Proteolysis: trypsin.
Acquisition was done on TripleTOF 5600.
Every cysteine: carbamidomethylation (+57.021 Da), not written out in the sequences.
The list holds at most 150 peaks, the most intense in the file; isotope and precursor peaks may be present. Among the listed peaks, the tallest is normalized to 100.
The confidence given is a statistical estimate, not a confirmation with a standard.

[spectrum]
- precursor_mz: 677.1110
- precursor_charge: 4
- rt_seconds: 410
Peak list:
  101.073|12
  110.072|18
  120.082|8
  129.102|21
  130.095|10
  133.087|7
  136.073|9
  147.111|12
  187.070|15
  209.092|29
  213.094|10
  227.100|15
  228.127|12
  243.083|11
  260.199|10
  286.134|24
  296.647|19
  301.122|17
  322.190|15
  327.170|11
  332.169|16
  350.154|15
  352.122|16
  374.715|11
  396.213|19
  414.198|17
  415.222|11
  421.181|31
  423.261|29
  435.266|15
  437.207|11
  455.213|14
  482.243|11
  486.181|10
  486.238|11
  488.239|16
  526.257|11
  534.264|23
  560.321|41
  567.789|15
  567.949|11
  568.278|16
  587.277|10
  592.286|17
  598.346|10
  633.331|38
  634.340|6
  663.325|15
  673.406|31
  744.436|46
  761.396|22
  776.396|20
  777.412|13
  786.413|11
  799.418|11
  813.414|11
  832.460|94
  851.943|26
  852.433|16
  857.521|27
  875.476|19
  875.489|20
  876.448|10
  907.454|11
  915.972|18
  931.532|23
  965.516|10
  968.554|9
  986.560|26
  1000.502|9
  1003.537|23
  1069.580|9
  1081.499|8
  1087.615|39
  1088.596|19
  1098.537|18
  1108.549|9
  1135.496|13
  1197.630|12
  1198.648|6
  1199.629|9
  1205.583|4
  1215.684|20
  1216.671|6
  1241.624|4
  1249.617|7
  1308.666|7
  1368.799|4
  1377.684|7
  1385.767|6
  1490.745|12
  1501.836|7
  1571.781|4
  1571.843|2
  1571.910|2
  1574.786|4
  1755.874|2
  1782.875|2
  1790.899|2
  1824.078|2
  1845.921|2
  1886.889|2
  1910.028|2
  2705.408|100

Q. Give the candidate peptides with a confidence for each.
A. NKPDHALVQMADGLQTELAIHYLK (prob. 0.90)

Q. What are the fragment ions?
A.
110.07 → H immonium
129.10 → y1-H2O
136.07 → Y immonium
147.11 → y1
260.20 → y2
296.65 → b5(2+)
322.19 → b3-H2O
332.17 → b6(2+)
414.20 → internal-DGLQ
415.22 → internal-TELA
421.18 → internal-PDHA
423.26 → y3
437.21 → b4-H2O
560.32 → y4
567.79 → b10(2+)
592.29 → b5
663.33 → b6
673.41 → y5
744.44 → y6
776.40 → b7
777.41 → y14-H2O(2+)
786.41 → y14(2+)
851.94 → y15(2+)
857.52 → y7
875.48 → b8
907.45 → y16-NH3(2+)
915.97 → y16(2+)
965.52 → y17(2+)
968.55 → y8-H2O
986.56 → y8
1003.54 → b9
1087.62 → y9
1198.65 → y10-NH3
1215.68 → y10
1377.68 → b13
1385.77 → y12
1490.75 → b14
1571.84 → y14
2705.41 → precursor